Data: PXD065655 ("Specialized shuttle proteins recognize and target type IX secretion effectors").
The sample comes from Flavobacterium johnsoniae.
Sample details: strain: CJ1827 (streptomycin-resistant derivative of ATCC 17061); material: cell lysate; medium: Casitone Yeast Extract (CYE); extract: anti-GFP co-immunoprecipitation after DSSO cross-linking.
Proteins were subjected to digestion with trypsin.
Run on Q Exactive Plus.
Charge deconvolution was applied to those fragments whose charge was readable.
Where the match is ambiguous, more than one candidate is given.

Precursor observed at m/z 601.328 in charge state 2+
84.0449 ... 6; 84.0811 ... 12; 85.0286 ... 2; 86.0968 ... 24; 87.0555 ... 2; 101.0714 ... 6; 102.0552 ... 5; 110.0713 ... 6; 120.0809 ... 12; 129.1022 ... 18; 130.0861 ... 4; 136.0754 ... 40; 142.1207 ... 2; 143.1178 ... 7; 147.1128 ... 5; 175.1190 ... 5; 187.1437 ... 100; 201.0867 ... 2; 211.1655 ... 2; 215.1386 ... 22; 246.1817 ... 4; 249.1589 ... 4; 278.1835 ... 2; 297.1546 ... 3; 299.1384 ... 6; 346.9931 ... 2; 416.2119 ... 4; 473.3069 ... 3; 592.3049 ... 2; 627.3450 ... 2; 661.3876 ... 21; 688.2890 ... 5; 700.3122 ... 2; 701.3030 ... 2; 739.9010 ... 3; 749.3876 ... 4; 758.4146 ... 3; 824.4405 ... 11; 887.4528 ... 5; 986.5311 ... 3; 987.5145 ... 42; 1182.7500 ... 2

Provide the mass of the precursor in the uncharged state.
1200.641 Da, from (m/z − 1.00728) × 2.

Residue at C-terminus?
That is lysine (K).

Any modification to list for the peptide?
None to report.

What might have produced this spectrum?
1. TIYYSTNIVK [very strong, 99%]

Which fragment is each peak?
147.1128 = y1 | 246.1817 = y2 | 473.3069 = y4 | 661.3876 = y6 | 987.5145 = y8 | 215.1386 = b2 | 129.1022 = y1-H2O | 130.0861 = y1-NH3 | 187.1437 = a2 | 416.2119 = STNI internal | 84.0811 = imm K-NH3 | 86.0968 = imm L/I | 87.0555 = imm N | 136.0754 = imm Y

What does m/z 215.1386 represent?
That's b2 at m/z 215.1386, in other words the first 2 residues (TI), charge 1+.

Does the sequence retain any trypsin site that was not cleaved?
No.

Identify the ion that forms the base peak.
The ion a2 accounts for m/z 187.1437: the first 2 residues (TI), charge 1+, minus CO.